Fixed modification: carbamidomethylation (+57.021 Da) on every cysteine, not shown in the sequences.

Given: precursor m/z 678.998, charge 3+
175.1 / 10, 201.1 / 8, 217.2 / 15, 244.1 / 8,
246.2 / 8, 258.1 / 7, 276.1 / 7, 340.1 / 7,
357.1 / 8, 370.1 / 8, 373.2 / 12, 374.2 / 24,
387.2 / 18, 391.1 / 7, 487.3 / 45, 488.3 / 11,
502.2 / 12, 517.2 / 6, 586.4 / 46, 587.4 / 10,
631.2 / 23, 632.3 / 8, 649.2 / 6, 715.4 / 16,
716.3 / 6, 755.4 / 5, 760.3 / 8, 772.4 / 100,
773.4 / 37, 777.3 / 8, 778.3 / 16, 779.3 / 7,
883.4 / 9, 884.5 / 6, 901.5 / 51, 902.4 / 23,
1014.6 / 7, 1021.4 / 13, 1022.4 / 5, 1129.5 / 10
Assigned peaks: y1 +R 175.1, y2 +A 246.2, y3 +Q 374.2, y4 +L 487.3, y4^2+ 244.1, y5 +V 586.4, y6 +E 715.4, y7 +G 772.4, y7^2+ 387.2, y8 +E 901.5, y9 +L 1014.6, y10 +D 1129.5, b3 +MIQ 373.2, b4 +E 502.2, b5 +E 631.2, b6 +F 778.3, b8 +QD 1021.4, y3-NH3 357.1, y7-NH3 755.4, y8-H2O 883.4, b6-H2O 760.3, a2 217.2, y4 isotope 488.3, y5 isotope 587.4, y7 isotope 773.4, b6 isotope 779.3, y8 isotope 902.4, b8 isotope 1022.4
Candidate: MIQEEFQDLEGEVLQAR
Confidence: very high
Next best: nothing close
Cleavages seen: 14 of 16; Protein match: Transcription termination/antitermination protein NusA (nusA, Q10XM1); Residues: 143-159; Protein's organism: Trichodesmium erythraeum; Residues the ladder does not order: M1-Q3

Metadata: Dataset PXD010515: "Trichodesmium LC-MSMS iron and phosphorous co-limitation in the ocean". Derived from Trichodesmium erythraeum IMS101. The sample: strain: IMS101. Proteolysis: trypsin. MS used: Orbitrap Fusion. Expect fragment mass errors of up to 0.5 m/z.